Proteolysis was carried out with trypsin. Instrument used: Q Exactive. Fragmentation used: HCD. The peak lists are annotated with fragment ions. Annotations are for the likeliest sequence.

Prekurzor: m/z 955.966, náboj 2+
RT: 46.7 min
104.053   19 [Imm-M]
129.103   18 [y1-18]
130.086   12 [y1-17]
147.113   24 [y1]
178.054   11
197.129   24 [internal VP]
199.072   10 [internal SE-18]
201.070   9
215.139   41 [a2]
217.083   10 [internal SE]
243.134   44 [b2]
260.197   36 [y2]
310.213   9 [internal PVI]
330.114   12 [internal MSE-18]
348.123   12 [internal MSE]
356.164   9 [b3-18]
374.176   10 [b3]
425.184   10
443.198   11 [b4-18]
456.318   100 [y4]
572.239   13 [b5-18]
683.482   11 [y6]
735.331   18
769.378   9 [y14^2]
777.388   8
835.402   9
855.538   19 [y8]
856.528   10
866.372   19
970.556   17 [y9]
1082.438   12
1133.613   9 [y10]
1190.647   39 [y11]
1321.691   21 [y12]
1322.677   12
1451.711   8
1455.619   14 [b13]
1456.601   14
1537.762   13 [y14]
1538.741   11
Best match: ELMSEMGYDGDKVPVIK
Posterior probability: 99%
Calculated mass: 1909.9165 Da; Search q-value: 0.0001; Measured neutral mass: 1909.917 Da; Order taken from the database: E1-L2, S4-E5, G10-D11, K12-V13, P14-V15